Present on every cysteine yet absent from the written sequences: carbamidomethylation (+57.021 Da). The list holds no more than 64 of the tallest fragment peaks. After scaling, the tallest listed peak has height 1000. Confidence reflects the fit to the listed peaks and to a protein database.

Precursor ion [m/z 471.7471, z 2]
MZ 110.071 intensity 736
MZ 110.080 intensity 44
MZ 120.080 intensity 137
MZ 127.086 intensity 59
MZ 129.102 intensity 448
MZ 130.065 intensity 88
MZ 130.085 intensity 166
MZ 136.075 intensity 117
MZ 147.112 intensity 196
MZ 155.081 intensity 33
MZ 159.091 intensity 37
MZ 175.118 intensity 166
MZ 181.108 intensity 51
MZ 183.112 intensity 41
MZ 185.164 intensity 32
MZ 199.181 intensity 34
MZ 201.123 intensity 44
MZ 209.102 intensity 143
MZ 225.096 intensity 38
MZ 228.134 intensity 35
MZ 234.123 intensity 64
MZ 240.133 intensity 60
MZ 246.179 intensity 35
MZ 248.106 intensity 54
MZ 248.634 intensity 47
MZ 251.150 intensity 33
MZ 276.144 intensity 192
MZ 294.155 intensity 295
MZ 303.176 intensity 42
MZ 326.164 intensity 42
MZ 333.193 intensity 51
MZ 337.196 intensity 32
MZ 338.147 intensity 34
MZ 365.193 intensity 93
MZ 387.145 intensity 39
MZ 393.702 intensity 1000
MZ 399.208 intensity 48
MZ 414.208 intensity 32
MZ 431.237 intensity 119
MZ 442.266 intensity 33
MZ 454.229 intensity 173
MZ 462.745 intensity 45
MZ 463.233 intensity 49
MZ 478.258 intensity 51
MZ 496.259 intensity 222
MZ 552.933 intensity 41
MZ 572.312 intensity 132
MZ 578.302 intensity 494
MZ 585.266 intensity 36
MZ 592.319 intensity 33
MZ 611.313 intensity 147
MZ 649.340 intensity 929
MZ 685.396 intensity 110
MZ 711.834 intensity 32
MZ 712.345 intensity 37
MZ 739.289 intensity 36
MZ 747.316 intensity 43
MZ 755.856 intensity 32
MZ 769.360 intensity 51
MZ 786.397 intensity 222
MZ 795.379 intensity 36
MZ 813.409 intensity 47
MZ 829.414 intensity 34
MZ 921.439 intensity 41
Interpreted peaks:
y1+	175.118
y2+	303.176
y3+	431.237
y4+	578.302
y5+	649.340
y6+	786.397
y6++	393.702
b3+	294.155
b4+	365.193
y3-NH3+	414.208
b3-H2O+	276.144
a2+	129.102
a4+	337.196
p-H2O++	462.745
p-NH3++	463.233
internal HA-CO	181.108
internal HA	209.102
immonium H	110.071
immonium F	120.080
Top hit: GVHAFQQR, firm, 99%
Precursor mass error: -3.7 ppm
Bond coverage: 6 of 7
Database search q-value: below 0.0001
Organism: Homo sapiens

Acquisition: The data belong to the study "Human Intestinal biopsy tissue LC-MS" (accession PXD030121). Material from Homo sapiens was analysed. The sample: material: colon biopsy tissue; clinical group: severe ulcerative colitis; treatment: none (no infliximab history). Protease for the digest: trypsin. Precursors were fragmented using HCD; instrument: Orbitrap Exploris 480.